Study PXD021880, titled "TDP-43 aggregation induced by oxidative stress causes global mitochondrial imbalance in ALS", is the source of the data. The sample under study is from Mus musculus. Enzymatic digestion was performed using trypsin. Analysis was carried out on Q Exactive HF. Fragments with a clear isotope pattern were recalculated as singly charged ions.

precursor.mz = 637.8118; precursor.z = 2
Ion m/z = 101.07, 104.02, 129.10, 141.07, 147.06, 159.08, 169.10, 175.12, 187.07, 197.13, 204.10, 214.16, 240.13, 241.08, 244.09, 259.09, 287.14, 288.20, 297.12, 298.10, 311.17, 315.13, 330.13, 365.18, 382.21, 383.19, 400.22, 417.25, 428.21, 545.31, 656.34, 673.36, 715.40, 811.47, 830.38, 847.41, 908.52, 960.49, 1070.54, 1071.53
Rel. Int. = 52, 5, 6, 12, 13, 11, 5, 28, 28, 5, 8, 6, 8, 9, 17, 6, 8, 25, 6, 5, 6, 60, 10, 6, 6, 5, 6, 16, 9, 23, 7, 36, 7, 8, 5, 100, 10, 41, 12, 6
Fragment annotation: [(175.12, "y1"), (288.20, "y2"), (417.25, "y3"), (545.31, "y4"), (673.36, "y5"), (847.41, "y6"), (960.49, "y7"), (187.07, "b2"), (315.13, "b3"), (428.21, "b4"), (400.22, "y3-NH3"), (656.34, "y5-NH3"), (830.38, "y6-NH3"), (1070.54, "y8-H2O"), (1071.53, "y8-NH3"), (297.12, "b3-H2O"), (298.10, "b3-NH3"), (159.08, "a2"), (287.14, "a3"), (244.09, "int. DQ"), (101.07, "Imm-Q")]
Proposed peptide: ADQLC[Propionamide]QQELR
Probability correct: 90%
Modifications: propionamide on C5
Molecular formula: C51H87N17O19S
Calculated mass: 1273.6085 Da
Precursor error: +0.4 ppm
Matched intensity: 78%
Protein: Peripherin (Prph, P15331)
Taxon: Mus musculus